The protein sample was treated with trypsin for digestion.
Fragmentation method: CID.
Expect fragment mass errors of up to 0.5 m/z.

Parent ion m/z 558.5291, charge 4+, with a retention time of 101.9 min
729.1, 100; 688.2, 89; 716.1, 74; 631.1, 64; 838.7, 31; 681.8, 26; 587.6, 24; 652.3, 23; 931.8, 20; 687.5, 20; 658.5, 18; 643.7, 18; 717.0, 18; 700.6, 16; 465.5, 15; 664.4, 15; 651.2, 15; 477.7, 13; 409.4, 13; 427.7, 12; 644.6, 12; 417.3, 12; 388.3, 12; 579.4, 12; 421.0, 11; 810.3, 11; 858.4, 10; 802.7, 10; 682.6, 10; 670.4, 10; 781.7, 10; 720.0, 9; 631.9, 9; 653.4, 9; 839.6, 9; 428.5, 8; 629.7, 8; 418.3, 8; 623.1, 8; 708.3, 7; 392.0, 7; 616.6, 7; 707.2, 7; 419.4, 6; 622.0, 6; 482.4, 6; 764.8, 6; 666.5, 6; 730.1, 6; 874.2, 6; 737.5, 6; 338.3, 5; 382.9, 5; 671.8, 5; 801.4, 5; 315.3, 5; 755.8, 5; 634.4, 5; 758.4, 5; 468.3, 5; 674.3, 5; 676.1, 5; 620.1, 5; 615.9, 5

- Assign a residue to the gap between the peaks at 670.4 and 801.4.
  Observed 131.0, residue mass 131.0, matched to methionine (M).

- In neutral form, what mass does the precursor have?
  From (m/z − 1.00728) × 4 we get 2230.087 Da.

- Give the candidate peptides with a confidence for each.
  1) GIAQDAGGMGLM(+15.99)IAFTPHDGKK	98%

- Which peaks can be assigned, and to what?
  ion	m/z
y3-NH3+	315.3
y8++	465.5
b5-NH3+	468.3
y11++	631.1
y6-NH3+ or y19+++	664.4
b8+	670.4
y12++	687.5
y13++	716.1
y14++	781.7
b9+	801.4
y15++	810.3
y16++	838.7
b10+	858.4
y17++	874.2
y18++	931.8

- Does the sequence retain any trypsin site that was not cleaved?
  Yes; the enzyme missed 1, after K21.

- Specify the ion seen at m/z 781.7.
  For m/z 781.7, the assignment is y14++: the last 14 residues (MGLMIAFTPHDGKK), charge 2+.